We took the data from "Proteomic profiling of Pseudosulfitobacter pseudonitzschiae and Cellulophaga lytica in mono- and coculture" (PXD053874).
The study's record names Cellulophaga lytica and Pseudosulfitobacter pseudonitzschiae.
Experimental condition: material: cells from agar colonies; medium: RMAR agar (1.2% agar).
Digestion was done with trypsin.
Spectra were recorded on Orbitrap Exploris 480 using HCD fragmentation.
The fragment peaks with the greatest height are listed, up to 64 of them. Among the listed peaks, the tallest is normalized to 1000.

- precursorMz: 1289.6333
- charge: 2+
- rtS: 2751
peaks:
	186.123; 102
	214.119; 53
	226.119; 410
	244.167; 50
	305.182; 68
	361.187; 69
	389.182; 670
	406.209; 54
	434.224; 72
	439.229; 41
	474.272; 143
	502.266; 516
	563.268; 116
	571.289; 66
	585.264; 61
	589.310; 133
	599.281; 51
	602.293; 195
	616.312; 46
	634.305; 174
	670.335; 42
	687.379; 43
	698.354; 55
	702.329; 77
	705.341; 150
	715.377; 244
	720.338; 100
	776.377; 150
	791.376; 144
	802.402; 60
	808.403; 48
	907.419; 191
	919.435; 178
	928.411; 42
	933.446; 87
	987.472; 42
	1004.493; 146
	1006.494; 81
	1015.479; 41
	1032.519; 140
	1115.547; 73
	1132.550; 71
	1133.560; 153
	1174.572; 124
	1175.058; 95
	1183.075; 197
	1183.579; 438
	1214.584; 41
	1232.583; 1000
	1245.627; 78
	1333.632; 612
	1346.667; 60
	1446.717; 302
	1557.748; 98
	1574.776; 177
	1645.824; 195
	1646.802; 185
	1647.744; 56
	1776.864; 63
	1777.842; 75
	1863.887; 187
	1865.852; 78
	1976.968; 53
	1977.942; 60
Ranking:
- NVPQYISMAQLTPEVMAAAEESAK - 0.99
Molecular formula: C111H180N28O38S2
Error: +2.5 ppm
Explained intensity: 78%
Cleavages seen: 18 of 23
Source protein: Elongation factor Ts (tsf, F0RC27)
Order not shown by the fragments: N1-V2, P3-Q4, P13-E14, S22-K24
Peak annotations:
186.123	a2+
214.119	b2+
226.119	internal-PQ
305.182	y3+
389.182	internal-PQY
434.224	y4+
439.229	b4+
502.266	internal-PQYI
563.268	y5+
585.264	b5-NH3+
602.293	b5+
634.305	y6+
687.379	a6+
698.354	b6-NH3+
705.341	y7+
715.377	b6+
720.338	internal-PQYISM
776.377	y8+
802.402	b7+
907.419	y9+
933.446	b8+
987.472	b9-NH3+
1004.493	b9+
1006.494	y10+
1132.550	b10+
1174.572	y22-NH3++
1183.075	y22++
1183.579	y22++ M+1
1214.584	y12-H2O+
1232.583	y12+
1245.627	b11+
1333.632	y13+
1346.667	b12+
1446.717	y14+
1557.748	y15-NH3+
1574.776	y15+
1645.824	y16+
1776.864	y17+
1863.887	y18+
1976.968	y19+